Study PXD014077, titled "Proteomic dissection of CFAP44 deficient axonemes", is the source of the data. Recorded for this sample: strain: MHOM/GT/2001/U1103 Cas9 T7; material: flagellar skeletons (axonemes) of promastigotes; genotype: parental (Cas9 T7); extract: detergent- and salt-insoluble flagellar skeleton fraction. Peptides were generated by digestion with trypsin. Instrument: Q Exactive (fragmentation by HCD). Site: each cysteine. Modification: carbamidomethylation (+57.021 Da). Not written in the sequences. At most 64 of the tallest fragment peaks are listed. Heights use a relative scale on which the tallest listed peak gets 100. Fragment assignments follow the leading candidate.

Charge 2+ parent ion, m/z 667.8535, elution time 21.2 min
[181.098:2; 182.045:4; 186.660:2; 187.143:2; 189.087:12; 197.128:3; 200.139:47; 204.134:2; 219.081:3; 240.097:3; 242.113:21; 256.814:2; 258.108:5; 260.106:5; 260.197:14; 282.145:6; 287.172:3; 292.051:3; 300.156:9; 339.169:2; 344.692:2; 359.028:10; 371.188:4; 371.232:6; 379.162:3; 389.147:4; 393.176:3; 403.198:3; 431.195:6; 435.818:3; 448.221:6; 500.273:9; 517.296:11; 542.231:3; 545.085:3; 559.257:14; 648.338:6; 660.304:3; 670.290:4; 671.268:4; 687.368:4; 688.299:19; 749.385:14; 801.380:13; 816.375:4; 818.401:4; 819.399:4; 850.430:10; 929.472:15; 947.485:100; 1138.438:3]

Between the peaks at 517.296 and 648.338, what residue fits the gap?
The gap comes to 131.042. The residue that fits is methionine (M), residue mass 131.040.

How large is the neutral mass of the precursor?
1333.692 Da = 2 × (m/z − 1.00728).

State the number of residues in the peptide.
It has 12 residues.

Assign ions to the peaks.
y8 (947.485) | AK internal (200.139) | b3-H2O (242.113) | PTTMQE internal (688.299) | y8-H2O (929.472) | PTTMQ internal (559.257) | y6 (749.385) | y2 (260.197) | b8-NH3 (801.380) | b2 (189.087) | y4 (517.296) | y7 (850.430) | PTT internal (300.156) | y4-NH3 (500.273) | PTT-H2O internal (282.145) | y3-H2O (371.232) | y5 (648.338) | PTTM internal (431.195) | QE internal (258.108) | MQ internal (260.106) | b4-NH3 (371.188) | b8 (818.401) | MQE internal (389.147) | b7 (687.368) | SAK internal (287.172) | QE-H2O internal (240.097)

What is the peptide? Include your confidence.
TSAKPTTMQELK
Assignment confidence: 0.99

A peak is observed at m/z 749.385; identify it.
m/z 749.385: y6, the last 6 residues (TMQELK), charge 1+.